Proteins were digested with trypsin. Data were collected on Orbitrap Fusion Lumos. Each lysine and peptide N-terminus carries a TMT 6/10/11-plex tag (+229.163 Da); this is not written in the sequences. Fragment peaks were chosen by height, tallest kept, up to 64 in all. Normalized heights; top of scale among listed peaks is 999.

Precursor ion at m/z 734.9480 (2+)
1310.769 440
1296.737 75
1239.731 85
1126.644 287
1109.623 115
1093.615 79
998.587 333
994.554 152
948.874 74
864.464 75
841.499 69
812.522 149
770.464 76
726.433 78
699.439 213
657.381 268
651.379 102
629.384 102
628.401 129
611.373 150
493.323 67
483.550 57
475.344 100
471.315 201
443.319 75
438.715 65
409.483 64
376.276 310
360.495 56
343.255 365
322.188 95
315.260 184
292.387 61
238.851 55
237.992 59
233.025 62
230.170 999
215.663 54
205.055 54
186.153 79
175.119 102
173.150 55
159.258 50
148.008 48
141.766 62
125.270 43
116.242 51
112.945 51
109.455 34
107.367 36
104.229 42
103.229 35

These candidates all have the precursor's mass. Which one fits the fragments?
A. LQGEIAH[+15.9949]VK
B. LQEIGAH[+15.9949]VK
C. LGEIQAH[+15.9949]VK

Choice A, LQGEIAH[+15.9949]VK.

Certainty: high
Fragment annotation:
| m/z | ion |
|---|---|
| 230.170 | intact tag |
| 315.260 | a1 |
| 343.255 | b1 |
| 376.276 | y1 |
| 443.319 | a2 |
| 471.315 | b2 |
| 475.344 | y2 |
| 611.373 | y3-NH3 |
| 628.401 | y3 |
| 629.384 | a4 |
| 657.381 | b4 |
| 699.439 | y4 |
| 726.433 | parent-NH3 2+ |
| 770.464 | b5 |
| 812.522 | y5 |
| 841.499 | b6 |
| 994.554 | b7 |
| 998.587 | y7 |
| 1093.615 | b8 |
| 1109.623 | y8-NH3 |
| 1126.644 | y8 |